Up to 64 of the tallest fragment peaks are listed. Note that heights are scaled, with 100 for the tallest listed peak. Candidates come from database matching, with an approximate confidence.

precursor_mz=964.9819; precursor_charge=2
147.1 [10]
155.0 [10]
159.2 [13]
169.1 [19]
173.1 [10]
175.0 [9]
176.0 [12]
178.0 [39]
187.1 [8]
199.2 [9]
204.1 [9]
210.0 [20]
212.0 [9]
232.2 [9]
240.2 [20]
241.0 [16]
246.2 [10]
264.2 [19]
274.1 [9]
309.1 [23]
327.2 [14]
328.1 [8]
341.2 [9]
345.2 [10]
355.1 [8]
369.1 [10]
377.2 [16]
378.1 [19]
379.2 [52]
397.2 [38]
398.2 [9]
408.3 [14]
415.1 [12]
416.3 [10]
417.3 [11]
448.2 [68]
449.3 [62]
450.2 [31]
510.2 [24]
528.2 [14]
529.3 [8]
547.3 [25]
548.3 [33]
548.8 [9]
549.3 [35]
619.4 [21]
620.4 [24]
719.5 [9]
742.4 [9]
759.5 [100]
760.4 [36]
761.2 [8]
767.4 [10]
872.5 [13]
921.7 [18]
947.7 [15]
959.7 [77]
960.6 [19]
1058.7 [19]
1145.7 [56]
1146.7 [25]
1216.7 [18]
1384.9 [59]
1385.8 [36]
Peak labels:
- 232.2: y2
- 240.2: b2-H2O
- 327.2: b3-H2O
- 345.2: b3
- 448.2: y4
- 742.4: y7-NH3
- 759.5: y7
- 760.4: y7 M+1
- 767.4: b8-NH3
- 872.5: y8
- 959.7: y9
- 960.6: y9 M+1
- 1058.7: y10
- 1145.7: y11
- 1146.7: y11 M+1
- 1216.7: y12
- 1384.9: y14
- 1385.8: y14 M+1
Top hit: QESSLPAASVSLPVDSEGR 0.99
PTMs: none; Error: +0.3 ppm; Explained intensity: 43%; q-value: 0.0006; Termini: one end was not made by the enzyme

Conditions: Cleavage enzyme: trypsin. Frag. method: HCD. Low-resolution MS/MS; allow 0.5 m/z on fragment masses.